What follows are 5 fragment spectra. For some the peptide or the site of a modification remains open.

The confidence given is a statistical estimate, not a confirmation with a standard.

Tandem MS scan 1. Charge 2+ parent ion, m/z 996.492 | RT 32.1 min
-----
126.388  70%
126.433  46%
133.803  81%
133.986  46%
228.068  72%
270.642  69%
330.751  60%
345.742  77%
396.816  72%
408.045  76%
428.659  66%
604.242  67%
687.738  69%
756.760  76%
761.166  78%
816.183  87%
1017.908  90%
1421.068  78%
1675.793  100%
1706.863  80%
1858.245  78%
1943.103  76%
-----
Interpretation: DTVC[Carbamidomethyl]AGVTSAMNMAKGIHK as its M+1 isotope
Match confidence: 0.60
Precursor neutral mass: 1990.969 Da (M+1 peak)
Labelled peaks: y16 1675.793, b6 604.242

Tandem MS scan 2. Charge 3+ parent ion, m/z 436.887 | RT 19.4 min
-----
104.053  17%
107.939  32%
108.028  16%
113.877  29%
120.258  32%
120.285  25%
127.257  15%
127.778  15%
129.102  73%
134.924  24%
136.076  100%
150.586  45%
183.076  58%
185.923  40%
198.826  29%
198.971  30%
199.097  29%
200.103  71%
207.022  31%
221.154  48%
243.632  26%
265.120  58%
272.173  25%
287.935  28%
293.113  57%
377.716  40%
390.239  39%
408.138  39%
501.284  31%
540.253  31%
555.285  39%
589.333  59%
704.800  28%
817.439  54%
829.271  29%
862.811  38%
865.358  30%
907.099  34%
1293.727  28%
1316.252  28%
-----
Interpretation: AQYEDIAQKS[Formyl]K
Match confidence: 0.35
Precursor neutral mass: 1307.639 Da
Labelled peaks: imm. Y 136.076, y1-H2O 129.102, b2 200.103, y5 589.333, b2-NH3 183.076, y7 817.439, y3 390.239, y9++ 555.285

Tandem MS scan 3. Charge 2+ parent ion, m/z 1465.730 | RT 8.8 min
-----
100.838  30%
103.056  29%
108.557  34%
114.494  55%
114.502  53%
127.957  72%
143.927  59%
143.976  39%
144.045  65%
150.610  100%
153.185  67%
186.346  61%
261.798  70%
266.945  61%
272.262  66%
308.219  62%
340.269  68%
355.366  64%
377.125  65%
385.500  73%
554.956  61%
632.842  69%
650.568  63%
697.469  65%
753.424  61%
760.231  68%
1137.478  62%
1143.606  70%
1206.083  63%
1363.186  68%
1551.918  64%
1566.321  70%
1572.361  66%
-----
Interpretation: GDC[Carbamidomethyl]SSLPGEPHSAQLLHQAKAQNQDLK as its M+1 isotope
Match confidence: 0.45
Precursor neutral mass: 2929.445 Da (M+1 peak)
Labelled peaks: y10 1143.606, b11 1137.478

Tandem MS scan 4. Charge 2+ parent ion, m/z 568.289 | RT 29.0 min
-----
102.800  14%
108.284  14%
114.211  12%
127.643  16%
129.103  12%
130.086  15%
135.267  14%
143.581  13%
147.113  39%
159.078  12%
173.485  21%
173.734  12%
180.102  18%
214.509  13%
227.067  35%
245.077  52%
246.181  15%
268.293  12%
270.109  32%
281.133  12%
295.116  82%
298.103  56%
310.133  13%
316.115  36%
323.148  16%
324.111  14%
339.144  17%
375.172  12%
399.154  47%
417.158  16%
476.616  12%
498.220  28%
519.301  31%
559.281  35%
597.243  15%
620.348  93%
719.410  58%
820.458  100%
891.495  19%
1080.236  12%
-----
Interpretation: [Formyl]-ESATVTC[Carbamidomethyl]LVK
Match confidence: 0.80
Next best: ES[Formyl]ATVTC[Carbamidomethyl]LVK, probability 0.10
Protein: Immunoglobulin heavy constant mu (Ighm, P01872) | Taxon: Mus musculus | Precursor neutral mass: 1134.563 Da
Labelled peaks (first sequence): y7 820.458, y5 620.348, y6 719.410, b3-H2O 298.103, b2 245.077, b4-H2O 399.154, y1 147.113, b3 316.115, b2-H2O 227.067, precursor-H2O++ 559.281, y4 519.301, b5-H2O 498.220, y8 891.495, b4 417.158, y1-NH3 130.086, y2 246.181, TC[Carbamidomethyl]L internal 375.172, y1-H2O 129.103, SA internal 159.078

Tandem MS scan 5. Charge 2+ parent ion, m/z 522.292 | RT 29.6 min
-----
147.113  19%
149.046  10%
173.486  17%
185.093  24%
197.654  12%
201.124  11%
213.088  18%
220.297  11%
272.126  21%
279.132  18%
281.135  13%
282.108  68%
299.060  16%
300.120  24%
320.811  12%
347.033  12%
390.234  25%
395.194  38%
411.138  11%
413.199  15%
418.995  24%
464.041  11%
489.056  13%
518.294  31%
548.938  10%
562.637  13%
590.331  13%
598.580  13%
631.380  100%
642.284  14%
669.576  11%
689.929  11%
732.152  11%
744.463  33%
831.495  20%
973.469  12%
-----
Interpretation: [Formyl]-SPSLLQSGVK
Match confidence: 0.80
Next best: S[Formyl]PSLLQSGVK, probability 0.10
Protein: Myb-binding protein 1A (Mybbp1a, Q7TPV4) | Taxon: Mus musculus | Precursor neutral mass: 1042.569 Da
Labelled peaks (first sequence): y6 631.380, b3-H2O 282.108, b4-H2O 395.194, y7 744.463, y5 518.294, y4 390.234, b3 300.120, a2 185.093, a3 272.126, y8 831.495, y1 147.113, b2 213.088, SL internal 201.124

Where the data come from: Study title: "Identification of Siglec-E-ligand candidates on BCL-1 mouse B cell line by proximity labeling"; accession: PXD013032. The sample derives from Mus musculus. Proteolysis was carried out with trypsin. Acquisition: HCD on Orbitrap Fusion.